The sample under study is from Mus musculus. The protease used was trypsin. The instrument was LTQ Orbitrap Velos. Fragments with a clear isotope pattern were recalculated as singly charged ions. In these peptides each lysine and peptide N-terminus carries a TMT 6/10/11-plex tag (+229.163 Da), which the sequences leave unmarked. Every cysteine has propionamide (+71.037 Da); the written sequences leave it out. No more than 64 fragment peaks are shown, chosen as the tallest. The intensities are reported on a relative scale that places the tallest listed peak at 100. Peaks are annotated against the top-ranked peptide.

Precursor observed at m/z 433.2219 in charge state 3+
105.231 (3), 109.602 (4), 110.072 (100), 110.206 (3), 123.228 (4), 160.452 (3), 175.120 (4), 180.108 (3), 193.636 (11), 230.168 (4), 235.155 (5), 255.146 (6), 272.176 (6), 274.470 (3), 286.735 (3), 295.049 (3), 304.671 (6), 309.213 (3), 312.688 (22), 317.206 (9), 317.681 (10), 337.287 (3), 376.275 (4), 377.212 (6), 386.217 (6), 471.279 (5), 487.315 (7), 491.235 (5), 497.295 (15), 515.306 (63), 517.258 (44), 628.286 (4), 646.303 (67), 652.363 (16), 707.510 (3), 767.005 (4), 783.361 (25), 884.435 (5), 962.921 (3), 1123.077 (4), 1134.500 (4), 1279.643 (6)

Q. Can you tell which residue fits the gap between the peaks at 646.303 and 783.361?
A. The gap is 137.058, which matches histidine (H), residue mass 137.059.

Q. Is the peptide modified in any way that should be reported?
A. Modifications to report: none.

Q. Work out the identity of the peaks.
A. y1 +R 175.120; y2 +P 272.176; y3 +N 386.217; y4 +M 517.258; y5 +E 646.303; y6 +H 783.361; y8++ +PT 491.235; b1 +S 317.206; b3 +PT 515.306; b4 +H 652.363; y2-NH3 255.146; y5-H2O 628.286; b3-H2O 497.295; b4-H2O++ 317.681; a3 487.315; Imm-H 110.072

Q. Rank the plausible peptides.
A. SPTHEMNPR
How sure: confident
Runners-up: none in contention

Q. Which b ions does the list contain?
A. b1, b3 and b4.

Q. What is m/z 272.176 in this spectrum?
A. It is y2 at m/z 272.176: the last 2 residues (PR), charge 1+.

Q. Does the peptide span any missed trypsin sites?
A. None were missed.

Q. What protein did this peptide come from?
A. Opalin (Opalin, Q7M750), residues 90 to 98.